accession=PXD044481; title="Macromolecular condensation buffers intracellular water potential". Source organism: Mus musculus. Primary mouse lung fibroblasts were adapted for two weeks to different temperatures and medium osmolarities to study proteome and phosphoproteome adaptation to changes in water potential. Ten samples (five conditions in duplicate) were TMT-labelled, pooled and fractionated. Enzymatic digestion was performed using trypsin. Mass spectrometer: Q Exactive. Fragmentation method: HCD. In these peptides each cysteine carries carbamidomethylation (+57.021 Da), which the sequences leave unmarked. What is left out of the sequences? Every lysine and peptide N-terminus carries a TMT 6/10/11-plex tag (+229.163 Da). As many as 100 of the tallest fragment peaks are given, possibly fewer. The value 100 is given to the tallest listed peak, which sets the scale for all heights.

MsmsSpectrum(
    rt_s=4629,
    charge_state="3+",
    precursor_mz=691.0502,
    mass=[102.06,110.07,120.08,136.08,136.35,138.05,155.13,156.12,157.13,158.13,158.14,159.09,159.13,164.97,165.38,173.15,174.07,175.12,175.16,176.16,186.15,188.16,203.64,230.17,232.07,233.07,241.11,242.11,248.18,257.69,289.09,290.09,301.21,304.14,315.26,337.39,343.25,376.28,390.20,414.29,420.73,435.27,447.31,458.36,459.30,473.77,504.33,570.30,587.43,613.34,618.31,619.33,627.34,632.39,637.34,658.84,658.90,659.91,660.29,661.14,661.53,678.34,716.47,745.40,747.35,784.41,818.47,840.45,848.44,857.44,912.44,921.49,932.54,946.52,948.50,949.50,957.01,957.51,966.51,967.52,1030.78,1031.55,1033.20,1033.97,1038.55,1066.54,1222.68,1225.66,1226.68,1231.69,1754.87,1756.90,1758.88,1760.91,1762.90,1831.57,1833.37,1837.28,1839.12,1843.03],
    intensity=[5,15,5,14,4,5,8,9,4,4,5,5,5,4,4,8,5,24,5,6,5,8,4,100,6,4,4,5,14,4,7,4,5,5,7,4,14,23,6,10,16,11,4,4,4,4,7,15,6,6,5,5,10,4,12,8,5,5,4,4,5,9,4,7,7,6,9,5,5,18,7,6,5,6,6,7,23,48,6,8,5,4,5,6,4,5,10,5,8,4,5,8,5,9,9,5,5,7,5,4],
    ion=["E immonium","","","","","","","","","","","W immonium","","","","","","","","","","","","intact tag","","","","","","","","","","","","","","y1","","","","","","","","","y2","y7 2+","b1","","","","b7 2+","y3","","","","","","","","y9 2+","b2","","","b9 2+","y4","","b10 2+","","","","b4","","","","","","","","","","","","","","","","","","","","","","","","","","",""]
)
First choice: KESEAVEWQQK, carrying a sodium ion in place of a proton (+21.982 Da) at an undetermined site (40%)
Observed mass: 2070.129 Da